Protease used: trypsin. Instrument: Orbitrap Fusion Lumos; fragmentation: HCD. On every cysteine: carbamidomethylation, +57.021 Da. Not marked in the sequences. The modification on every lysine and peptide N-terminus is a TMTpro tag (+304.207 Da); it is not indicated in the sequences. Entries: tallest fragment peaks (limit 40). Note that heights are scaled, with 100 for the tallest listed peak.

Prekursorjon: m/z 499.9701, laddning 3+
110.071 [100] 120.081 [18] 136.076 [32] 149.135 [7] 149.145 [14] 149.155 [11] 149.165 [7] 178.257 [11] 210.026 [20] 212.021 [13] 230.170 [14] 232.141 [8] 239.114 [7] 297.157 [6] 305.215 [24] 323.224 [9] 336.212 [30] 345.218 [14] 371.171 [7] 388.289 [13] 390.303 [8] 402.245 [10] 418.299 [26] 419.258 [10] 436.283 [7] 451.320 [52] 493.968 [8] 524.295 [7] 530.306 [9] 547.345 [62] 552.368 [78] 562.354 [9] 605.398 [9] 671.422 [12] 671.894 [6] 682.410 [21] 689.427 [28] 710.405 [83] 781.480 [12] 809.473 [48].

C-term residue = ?
Lysine [K].

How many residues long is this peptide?
The peptide has 7 residues.

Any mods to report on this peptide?
None to report.

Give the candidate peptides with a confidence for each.
#1 IEYVHTK (high)

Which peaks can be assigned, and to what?
- H immonium, 110.07
- Y immonium, 136.08
- int. HT, 239.11
- whole tag, 305.22
- y3-H2O++, 336.21
- y3++, 345.22
- a1, 390.30
- b1, 418.30
- y1, 451.32
- parent-H2O+++, 493.97
- b6++, 524.30
- b2, 547.35
- y2, 552.37
- y3-H2O, 671.42
- a3, 682.41
- y3, 689.43
- b3, 710.41
- a4, 781.48
- b4, 809.47

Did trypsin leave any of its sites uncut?
Zero missed sites.

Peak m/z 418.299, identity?
The signal at m/z 418.299 is annotated b1: the first residue (I), charge 1+.